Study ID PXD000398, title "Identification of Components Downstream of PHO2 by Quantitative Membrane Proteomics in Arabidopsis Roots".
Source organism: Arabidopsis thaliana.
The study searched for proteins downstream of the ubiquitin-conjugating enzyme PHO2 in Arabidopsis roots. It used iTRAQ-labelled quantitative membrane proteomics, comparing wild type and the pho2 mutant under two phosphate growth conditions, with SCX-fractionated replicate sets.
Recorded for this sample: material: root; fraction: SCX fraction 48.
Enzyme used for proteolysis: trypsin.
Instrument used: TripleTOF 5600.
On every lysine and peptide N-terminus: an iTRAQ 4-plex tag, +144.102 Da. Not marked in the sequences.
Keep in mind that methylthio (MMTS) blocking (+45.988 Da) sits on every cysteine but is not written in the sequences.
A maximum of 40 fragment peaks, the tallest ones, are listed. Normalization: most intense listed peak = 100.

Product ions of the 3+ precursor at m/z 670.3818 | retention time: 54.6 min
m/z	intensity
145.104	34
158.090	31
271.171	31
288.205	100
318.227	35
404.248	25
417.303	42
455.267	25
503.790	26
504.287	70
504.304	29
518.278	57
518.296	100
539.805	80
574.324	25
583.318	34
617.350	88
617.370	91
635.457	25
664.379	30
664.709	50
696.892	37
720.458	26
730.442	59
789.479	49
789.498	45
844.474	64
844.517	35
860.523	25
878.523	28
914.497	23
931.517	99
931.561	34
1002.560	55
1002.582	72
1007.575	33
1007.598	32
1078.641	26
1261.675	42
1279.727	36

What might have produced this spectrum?
1. KVFGSAEASNLVTELR - 99%

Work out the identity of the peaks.
y1-NH3 158.090; y2-NH3 271.171; y2 288.205; b5++ 404.248; b1 417.303; b7++ 504.287; y4 518.296; b8++ 539.805; b9-H2O++ 574.324; b9++ 583.318; y5 617.370; a3 635.457; precursor-H2O+++ 664.379; precursor-NH3+++ 664.709; b11++ 696.892; b4 720.458; y6 730.442; b5-H2O 789.479; y7 844.474; b6-H2O 860.523; b6 878.523; y8-NH3 914.497; y8 931.517; y9 1002.560; b7 1007.575; b10-H2O 1261.675

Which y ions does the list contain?
y2, y4, y5, y6, y7, y8 and y9.

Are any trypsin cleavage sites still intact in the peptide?
Yes: after K1 (1 in all).

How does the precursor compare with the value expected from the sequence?
We calculate m/z 670.3805, so the error is +1.9 ppm.

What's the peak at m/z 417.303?
At m/z 417.303 the ion is b1, which denotes the first residue (K), charge 1+.